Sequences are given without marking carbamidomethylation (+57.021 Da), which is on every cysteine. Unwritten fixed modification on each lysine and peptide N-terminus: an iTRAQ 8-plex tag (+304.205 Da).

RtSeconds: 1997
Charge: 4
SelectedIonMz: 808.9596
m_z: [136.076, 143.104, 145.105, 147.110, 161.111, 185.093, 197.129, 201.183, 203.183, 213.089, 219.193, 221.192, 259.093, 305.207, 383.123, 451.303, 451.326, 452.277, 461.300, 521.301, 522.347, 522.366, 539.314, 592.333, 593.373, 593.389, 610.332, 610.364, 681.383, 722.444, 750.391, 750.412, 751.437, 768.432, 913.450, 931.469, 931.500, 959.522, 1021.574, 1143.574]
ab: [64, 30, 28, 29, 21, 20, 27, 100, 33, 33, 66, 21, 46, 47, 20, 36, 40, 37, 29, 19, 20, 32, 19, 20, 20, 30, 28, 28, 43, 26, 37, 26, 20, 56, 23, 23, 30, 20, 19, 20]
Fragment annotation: immonium Y 136.08; y1 451.33; b1 452.28; b2-H2O 521.30; y2 522.35; b2 539.31; b3-H2O 592.33; y3 593.39; y9^2+ 610.36; b4 681.38; y4 722.44; b5-H2O 750.41; b5 768.43; b6 931.47; y7 1021.57; b8 1143.57
Best match: FSAASYPDLEVKPVVN(deam)ALEAAK (0.80); or FSAASYPDLEVKPVVNALEAAK as its M+1 isotope (0.10)
Either deamidation, or the instrument picked a heavier isotope.

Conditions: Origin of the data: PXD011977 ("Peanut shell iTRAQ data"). Sample from Arachis hypogaea. Sample conditions: run type: fraction series; material: shell; extract: high-pH reversed-phase peptide fraction; itraq channels: mixed treatment conditions. The peptides come from proteins digested with trypsin. Mass spectrometer: TripleTOF 5600.